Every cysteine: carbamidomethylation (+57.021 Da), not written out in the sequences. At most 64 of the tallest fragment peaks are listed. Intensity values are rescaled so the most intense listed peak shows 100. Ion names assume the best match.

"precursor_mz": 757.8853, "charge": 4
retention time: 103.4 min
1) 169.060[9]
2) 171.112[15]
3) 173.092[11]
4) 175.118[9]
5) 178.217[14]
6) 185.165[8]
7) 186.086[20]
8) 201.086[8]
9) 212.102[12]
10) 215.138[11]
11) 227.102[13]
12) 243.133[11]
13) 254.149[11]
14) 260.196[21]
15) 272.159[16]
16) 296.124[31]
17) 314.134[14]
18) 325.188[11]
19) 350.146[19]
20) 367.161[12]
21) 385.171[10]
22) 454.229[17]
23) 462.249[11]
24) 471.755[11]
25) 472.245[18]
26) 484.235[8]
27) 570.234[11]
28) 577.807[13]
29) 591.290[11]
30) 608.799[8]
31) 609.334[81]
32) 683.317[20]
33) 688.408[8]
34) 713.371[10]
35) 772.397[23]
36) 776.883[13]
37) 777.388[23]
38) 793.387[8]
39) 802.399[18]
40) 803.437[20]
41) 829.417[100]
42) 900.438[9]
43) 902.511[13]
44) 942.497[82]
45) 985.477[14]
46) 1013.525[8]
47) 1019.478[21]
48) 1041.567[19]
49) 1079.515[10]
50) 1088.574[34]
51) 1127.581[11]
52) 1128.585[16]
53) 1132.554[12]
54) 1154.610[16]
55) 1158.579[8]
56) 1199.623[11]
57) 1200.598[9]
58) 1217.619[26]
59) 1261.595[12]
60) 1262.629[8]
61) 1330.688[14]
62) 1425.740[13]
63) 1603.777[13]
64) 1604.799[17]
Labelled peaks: 260.196 y2 | 609.334 y5 | 772.397 y6 | 829.417 y7 | 942.497 y8 | 471.755 y8^2 | 1041.567 y9 | 1199.623 y11 | 1425.740 y13 | 713.371 y13^2 | 171.112 b2 | 272.159 b3 | 472.245 b5 | 900.438 b9 | 1013.525 b10 | 1603.777 b16 | 802.399 b16^2 | 254.149 b3-H2O | 325.188 b4-H2O | 454.229 b5-H2O | 793.387 b16-H2O^2 | 985.477 b20-H2O^2 | 173.092 TA internal | 201.086 AE internal | 215.138 EI-CO internal | 227.102 PE internal | 243.133 EI internal | 296.124 PES-H2O internal | 314.134 PES internal | 350.146 DHP internal | 385.171 PESA internal | 484.235 PESAV internal
Peptide matches:
  LGTAEIEDAIADHPAVPESAVIGYPHDIK (90%)
Modified residues: none
Elemental formula: C135H210N34O45
Calculated mass: 3027.5189 Da
Error: -2.3 ppm
Matched intensity: 60%
Bonds covered: 13 of 28
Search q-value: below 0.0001
From protein: Acetyl-coenzyme A synthetase 2-like, mitochondrial (ACSS1, Q9NUB1)

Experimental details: Taxonomy: Homo sapiens. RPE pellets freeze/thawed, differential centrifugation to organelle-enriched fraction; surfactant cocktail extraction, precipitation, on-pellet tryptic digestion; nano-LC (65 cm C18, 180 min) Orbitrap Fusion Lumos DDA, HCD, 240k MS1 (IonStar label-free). Sample details: material: retinal pigment epithelium, organelle-enriched fraction; clinical group: early AMD (Minnesota Grading System stage 2). The digesting enzyme was trypsin. Spectrometer: Orbitrap Fusion Lumos.